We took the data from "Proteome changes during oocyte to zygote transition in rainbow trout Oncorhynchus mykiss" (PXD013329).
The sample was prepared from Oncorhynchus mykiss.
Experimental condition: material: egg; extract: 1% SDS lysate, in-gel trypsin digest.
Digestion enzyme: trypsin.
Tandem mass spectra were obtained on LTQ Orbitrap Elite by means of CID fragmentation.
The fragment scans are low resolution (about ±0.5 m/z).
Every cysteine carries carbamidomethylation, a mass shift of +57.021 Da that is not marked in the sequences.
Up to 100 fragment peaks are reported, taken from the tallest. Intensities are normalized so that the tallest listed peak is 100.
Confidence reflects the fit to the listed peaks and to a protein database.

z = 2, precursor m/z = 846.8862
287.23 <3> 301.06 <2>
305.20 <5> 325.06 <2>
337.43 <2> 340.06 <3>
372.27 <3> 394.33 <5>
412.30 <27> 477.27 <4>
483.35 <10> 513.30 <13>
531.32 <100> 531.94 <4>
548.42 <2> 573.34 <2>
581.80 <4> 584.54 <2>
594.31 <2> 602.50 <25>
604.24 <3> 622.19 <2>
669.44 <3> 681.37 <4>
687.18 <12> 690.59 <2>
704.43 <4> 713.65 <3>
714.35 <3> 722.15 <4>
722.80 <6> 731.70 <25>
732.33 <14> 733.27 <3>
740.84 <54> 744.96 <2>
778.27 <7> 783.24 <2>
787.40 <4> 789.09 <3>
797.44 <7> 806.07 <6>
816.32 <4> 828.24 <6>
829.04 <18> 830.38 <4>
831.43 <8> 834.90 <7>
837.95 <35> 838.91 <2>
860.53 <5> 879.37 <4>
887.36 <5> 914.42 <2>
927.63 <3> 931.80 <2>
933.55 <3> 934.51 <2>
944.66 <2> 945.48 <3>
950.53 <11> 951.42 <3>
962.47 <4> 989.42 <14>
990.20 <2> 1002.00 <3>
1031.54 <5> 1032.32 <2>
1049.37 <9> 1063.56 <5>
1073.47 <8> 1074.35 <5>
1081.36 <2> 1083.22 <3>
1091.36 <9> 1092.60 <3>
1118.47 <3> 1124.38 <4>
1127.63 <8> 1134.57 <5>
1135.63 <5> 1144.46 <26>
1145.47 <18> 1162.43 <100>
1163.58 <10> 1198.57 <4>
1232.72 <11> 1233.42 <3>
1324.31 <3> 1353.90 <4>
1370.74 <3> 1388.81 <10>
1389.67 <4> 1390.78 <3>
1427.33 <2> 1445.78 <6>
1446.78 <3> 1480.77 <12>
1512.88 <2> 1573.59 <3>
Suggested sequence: VITM[+15.9949]NEEEEAPEGKT (confidence 99%)
Modified residues: oxidation on M4 | Formula: C69H113N17O30S | Error: +1.1 ppm | Matched intensity: 62% | Backbone bonds with an ion: 9 of 14 | Observed mass: 1691.758 Da | Residues whose order the peaks leave open: V1-I2, T3-M4, N5-E6, P11-E12, K14-T15
Peak annotations: 1162.43 b10 | 531.32 y5 | 740.84 y13(2+) | 837.95 prec-H2O(2+) | 1144.46 b10-H2O | 602.50 y6 | 731.70 y7 | 1145.47 b10-H2O isotope | 989.42 y9 | 513.30 y5-H2O | 1480.77 y13 | 1232.72 y11 | 1163.58 b10 isotope | 1388.81 b12 | 1091.36 b9 | 1073.47 b9-H2O | 1445.78 b13 | 860.53 y8 | 1074.35 b9-H2O isotope | 305.20 y3 | 1063.56 a9 | 1389.67 b12 isotope | 962.47 b8 | 704.43 b6 | 1370.74 b12-H2O | 287.23 y3-H2O | 945.48 b8-NH3 | 1446.78 b13 isotope | 944.66 b8-H2O